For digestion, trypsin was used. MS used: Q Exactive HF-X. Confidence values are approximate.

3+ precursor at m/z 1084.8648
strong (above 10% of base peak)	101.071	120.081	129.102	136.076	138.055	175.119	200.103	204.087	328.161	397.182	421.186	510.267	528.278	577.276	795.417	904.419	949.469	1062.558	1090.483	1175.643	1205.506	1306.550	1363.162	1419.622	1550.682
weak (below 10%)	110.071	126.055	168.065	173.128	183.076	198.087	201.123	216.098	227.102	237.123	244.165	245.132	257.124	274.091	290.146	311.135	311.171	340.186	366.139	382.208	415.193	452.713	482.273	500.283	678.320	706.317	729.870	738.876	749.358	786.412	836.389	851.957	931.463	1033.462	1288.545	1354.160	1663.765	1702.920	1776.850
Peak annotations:
175.119  y1 +R
290.146  y2 +D
421.186  y3 +M
577.276  y5 +GV
706.317  y6 +E
904.419  y8 +PT
452.713  y8++
1033.462  y9 +E
1090.483  y10 +G
1205.506  y11 +D
1306.550  y12 +T
1550.682  y14 +ML
1663.765  y15 +I
1776.850  y16 +L
1363.162  y25++
200.103  b2 +AQ
328.161  b3 +Q
415.193  b4 +S
528.278  b5 +L
738.876  b14++
795.417  b15++ +L
1702.920  b16 +I
851.957  b16++
1288.545  y12-H2O
1354.160  y25-H2O++
183.076  b2-NH3
311.135  b3-NH3
397.182  b4-H2O
510.267  b5-H2O
729.870  b14-H2O++
786.412  b15-H2O++
500.283  a5
173.128  int. SL-CO
198.087  int. QS-H2O
201.123  int. SL
216.098  int. QS
227.102  int. PE
245.132  int. IM
257.124  int. QQ
340.186  int. LPE
678.320  int. PELSNH
101.071  immonium Q
110.071  immonium H
Assignment: AQQSLPELSNHASILIMLTDGEPTEGVMDR [99%]
PTMs: none; Monoisotopic mass: 3251.5802 Da; Precursor mass error: -2.4 ppm; Share of listed intensity explained: 72%; Order taken from the database: A1-Q2, P6-I14, M17-L18, P23-T24, G26-V27